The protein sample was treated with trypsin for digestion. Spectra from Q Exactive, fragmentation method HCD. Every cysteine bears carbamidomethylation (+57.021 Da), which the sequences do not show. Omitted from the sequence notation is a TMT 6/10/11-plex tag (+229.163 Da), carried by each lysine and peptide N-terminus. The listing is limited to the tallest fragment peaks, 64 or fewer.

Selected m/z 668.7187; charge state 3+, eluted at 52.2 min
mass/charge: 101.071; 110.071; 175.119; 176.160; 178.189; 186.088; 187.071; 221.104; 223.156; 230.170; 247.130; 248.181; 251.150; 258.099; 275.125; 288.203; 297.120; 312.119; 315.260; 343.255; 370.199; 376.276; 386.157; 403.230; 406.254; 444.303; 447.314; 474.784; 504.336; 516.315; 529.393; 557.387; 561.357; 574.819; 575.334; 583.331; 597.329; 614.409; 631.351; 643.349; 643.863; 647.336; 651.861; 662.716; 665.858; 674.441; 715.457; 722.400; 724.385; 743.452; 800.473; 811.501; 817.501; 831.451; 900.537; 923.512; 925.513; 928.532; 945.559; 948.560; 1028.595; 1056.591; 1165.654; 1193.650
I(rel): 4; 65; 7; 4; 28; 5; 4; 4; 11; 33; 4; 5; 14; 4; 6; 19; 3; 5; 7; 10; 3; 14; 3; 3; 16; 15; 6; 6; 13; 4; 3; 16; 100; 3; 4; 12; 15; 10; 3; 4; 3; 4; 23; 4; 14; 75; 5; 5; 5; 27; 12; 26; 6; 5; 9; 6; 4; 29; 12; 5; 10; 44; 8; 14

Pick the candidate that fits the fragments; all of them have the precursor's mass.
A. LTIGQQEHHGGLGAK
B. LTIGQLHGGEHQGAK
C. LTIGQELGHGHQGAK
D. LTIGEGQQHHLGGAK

LTIGEGQQHHLGGAK, choice D.

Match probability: 99%
Ions assigned: y4 561.357; y5 674.441; H immonium 110.071; b8 1056.591; cleaved tag 230.170; b7 928.532; b5 743.452; y6 811.501; b3 557.387; y6²⁺ 406.254; b9²⁺ 597.329; b2 444.303; y1 376.276; b9 1193.650; int HL 251.150; b10²⁺ 665.858; y3 504.336; b6 800.473; int HL-CO 223.156; b4 614.409; a8 1028.595; b1 343.255; a7 900.537; a9 1165.654; a1 315.260; int HH 275.125; y7²⁺ 474.784; y2 447.314; y12²⁺ 724.385; int GQ 186.088; y14²⁺ 831.451; a5 715.457; y7 948.560; b11²⁺ 722.400; int HH-CO 247.130; int GE 187.071; p-H2O³⁺ 662.716; Q immonium 101.071; y10²⁺ 631.351; a3 529.393